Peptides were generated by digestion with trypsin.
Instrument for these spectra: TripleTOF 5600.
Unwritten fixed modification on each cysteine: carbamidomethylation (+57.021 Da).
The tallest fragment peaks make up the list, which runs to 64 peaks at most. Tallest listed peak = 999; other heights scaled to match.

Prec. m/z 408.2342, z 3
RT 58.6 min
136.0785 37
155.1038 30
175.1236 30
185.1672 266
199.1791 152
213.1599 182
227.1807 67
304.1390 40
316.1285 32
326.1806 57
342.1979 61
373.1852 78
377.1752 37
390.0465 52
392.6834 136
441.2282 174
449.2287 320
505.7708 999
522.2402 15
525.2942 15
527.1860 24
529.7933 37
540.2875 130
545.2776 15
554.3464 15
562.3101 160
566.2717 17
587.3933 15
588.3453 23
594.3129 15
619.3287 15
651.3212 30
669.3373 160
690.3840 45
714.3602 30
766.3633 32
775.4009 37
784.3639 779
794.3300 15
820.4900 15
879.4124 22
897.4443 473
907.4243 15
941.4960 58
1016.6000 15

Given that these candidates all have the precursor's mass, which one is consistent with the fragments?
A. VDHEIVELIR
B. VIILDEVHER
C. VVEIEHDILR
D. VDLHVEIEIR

Choice B, VIILDEVHER.

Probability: 0.99
Interpreted peaks: 441.2282 is y(3) +HER | 540.2875 is y(4) +V | 669.3373 is y(5) +E | 784.3639 is y(6) +D | 392.6834 is y(6)²⁺ | 897.4443 is y(7) +L | 449.2287 is y(7)²⁺ | 505.7708 is y(8)²⁺ +I | 562.3101 is y(9)²⁺ +I | 213.1599 is b(2) +VI | 554.3464 is b(5) +ILD | 651.3212 is y(5)-H2O | 185.1672 is a(2)